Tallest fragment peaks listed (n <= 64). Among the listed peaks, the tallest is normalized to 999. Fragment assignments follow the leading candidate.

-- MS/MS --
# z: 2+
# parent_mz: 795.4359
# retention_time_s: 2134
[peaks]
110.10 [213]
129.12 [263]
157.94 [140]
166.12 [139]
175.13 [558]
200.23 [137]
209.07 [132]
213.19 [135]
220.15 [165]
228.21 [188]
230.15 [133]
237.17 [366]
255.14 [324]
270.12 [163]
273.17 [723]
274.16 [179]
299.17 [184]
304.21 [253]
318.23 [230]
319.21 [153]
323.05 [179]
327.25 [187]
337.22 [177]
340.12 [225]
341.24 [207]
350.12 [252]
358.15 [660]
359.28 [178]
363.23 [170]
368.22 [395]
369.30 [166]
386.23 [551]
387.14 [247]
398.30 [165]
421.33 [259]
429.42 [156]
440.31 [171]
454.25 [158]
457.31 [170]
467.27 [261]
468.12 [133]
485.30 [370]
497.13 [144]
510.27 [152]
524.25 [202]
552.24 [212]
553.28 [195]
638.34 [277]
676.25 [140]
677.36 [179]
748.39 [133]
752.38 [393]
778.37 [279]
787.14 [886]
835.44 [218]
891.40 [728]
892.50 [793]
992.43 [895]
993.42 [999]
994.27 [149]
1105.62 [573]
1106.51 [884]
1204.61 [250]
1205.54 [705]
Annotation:
175.13 → y1
363.23 → y3
676.25 → y6
891.40 → y9
992.43 → y10
1105.62 → y11
1204.61 → y12
752.38 → y16++
273.17 → b4
386.23 → b5
485.30 → b6
255.14 → b4-H2O
368.22 → b5-H2O
467.27 → b6-H2O
457.31 → a6
Candidate: SAGGIVLTGSAAGK(+57.02)STR, probability 0.70 or something unlisted, probability 0.30
Precursor neutral mass: 1588.857 Da

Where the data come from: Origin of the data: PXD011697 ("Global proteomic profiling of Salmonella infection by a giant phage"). Sample: Salmonella phage SPN3US. Sample details: material: cells; medium: M9CA medium with glucose. Peptides were generated by digestion with trypsin. Instrument used: Orbitrap Fusion Lumos. MS2 resolution: low (0.5 m/z tolerance).